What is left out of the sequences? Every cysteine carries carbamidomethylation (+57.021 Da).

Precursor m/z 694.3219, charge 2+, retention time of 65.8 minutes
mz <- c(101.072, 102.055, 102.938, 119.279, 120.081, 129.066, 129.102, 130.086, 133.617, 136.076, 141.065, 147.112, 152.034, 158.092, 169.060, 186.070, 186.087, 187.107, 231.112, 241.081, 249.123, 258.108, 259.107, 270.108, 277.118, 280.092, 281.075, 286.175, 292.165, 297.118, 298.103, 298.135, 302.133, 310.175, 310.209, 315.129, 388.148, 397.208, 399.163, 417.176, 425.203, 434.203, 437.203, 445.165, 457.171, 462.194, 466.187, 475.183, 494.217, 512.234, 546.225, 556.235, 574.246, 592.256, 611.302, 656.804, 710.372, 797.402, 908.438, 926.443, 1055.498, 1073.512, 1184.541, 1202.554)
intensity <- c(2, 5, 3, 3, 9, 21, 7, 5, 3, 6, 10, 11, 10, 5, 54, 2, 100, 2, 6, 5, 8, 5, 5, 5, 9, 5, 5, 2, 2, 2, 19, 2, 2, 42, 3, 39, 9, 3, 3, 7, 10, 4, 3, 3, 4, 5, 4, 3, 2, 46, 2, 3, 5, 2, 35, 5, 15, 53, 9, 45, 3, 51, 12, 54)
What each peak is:
  101.072 imm. Q
  102.055 imm. E
  120.081 imm. F
  129.102 y(1)-18
  130.086 y(1)-17
  136.076 imm. Y
  147.112 y(1)
  158.092 a(2)
  169.060 b(2)-17
  186.087 b(2)
  187.107 internal SV
  249.123 internal EF-28
  258.108 internal QE
  259.107 internal EF-18
  277.118 internal EF
  286.175 internal SVV
  292.165 y(2)-18
  297.118 b(3)-18
  298.103 b(3)-17
  302.133 internal VSD
  310.175 y(2)
  315.129 b(3)
  425.203 y(3)
  434.203 a(4)
  462.194 b(4)
  512.234 y(4)
  611.302 y(5)
  656.804 y(11)-18(2+)
  710.372 y(6)
  797.402 y(7)
  908.438 y(8)-18
  926.443 y(8)
  1055.498 y(9)-18
  1073.512 y(9)
  1184.541 y(10)-18
  1202.554 y(10)
Possible identities:
* GQEFESVVSDYK (99%)
Formula: C61H90N14O23
Precursor error: -0.8 ppm
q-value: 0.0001
From protein: glutathione transferase (AXG93_1953s1430, A0A176VRZ6)
Location: 25-36

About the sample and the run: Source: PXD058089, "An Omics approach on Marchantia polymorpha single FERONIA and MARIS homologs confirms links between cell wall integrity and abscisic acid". The sample was obtained from Marchantia polymorpha. Conditions of this sample: run type: fraction series; material: thallus with rhizoids; pooled conditions: Tak-1, Tak-2, Mpfer-1, Mpmri-1; extract: strong cation exchange fractionation; fraction: SCX fraction 5. The proteins had been digested by trypsin. MS instrument: Q Exactive Plus | fragmentation: HCD.